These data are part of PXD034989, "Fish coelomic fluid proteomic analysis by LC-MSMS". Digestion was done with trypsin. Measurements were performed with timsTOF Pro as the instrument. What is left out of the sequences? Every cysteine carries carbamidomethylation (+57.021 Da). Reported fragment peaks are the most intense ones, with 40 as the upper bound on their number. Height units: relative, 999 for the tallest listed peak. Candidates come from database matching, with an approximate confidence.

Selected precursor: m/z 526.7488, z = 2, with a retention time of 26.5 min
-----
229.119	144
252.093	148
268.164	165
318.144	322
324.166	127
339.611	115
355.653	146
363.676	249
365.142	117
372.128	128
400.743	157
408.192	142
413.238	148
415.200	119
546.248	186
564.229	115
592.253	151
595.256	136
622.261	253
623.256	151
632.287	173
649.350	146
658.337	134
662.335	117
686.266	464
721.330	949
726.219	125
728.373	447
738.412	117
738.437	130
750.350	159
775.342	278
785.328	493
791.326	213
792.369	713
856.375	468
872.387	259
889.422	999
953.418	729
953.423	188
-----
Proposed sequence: VPAVMM(ox)NM(ox)K
Confidence: likely, 65%
Alternatives: VPAVM(ox)MNM(ox)K, unlikely, 25%
These differ only in where the modification sits.
Protein: Thyroxine-binding globulin (LOC116065880, A0A8C9YIC8); Measured neutral mass: 1051.483 Da
Identified fragments under the best match:
ion	m/z
b3	268.164
y3	408.192
y5	686.266
y6-CH4SO	721.330
y6	785.328
y7-CH4SO	792.369
y7	856.375
y8-CH4SO	889.422
y8	953.423